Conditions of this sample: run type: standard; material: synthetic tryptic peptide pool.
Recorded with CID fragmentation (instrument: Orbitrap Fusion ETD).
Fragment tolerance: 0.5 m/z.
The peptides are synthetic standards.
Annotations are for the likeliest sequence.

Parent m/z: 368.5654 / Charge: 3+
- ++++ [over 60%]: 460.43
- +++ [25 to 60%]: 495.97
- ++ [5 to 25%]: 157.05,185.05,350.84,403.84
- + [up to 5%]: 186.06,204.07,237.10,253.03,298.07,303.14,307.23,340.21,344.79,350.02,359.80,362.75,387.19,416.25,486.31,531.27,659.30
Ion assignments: 303.14 (y(3)); 531.27 (y(5)); 659.30 (y(6)); 403.84 (y(7)^2); 460.43 (y(8)^2); 495.97 (y(9)^2); 185.05 (b(2)); 157.05 (a(2))
Interpretation: LAIFKDLVGK
How sure: 0.99
Chemical formula: C53H90N12O13 | Mass error: -0.6 ppm | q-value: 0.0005 | Order not shown by the fragments: D6-L7, V8-K10